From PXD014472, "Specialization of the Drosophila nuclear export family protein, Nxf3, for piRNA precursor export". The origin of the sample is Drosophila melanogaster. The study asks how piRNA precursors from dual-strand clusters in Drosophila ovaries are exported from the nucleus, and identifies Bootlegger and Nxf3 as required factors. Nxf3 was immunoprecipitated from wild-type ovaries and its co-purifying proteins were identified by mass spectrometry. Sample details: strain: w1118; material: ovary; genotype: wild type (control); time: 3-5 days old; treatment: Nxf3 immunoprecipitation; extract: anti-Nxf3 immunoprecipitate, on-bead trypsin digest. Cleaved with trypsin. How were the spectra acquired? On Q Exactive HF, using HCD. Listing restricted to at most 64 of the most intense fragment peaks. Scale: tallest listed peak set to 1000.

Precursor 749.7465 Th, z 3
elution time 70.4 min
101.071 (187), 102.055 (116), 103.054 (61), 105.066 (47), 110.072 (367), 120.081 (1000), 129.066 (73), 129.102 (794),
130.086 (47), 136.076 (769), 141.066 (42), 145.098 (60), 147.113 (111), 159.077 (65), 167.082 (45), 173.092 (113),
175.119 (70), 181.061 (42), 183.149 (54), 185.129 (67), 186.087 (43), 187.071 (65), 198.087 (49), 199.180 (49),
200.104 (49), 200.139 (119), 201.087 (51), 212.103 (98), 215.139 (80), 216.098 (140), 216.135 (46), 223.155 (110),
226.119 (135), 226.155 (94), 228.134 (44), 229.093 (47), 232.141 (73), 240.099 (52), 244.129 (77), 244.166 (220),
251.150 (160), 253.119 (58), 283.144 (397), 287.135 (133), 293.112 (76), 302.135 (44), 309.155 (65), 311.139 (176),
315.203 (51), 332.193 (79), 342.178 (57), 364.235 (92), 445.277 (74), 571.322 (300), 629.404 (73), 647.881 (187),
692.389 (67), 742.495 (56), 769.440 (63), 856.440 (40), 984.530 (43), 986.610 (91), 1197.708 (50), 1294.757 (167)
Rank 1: YFSQALDKPPNPFLAILGGAK, very strong
Modified residues: none | Chemical formula: C107H163N25O28 | Mass error: +3.4 ppm | Backbone bonds with an ion: 9 of 20 | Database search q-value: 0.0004 | From protein: Phosphoglycerate kinase (Pgk, Q01604) | Position in protein: 194-214 | Precursor neutral mass: 2246.218 Da
Fragment annotation:
Imm-Q: 101.07
Imm-F: 120.08
internal-GA: 129.07
y1-H2O: 129.10
y1-NH3: 130.09
Imm-Y: 136.08
y1: 147.11
internal-AL: 185.13
internal-GGA: 186.09
internal-SQ-H2O: 198.09
internal-QA: 200.10
y2-H2O: 200.14
internal-PN: 212.10
internal-SQ: 216.10
internal-DK-CO: 216.14
internal-KP: 226.16
internal-LGG: 228.13
internal-DK: 244.13
a2: 283.14
internal-SQA: 287.14
internal-PPN: 309.16
b2: 311.14
y7(2+): 315.20
y4: 332.19
y5: 445.28
y7: 629.40
y13(2+): 647.88
y15(2+): 769.44
y10: 986.61
y12: 1197.71
y13: 1294.76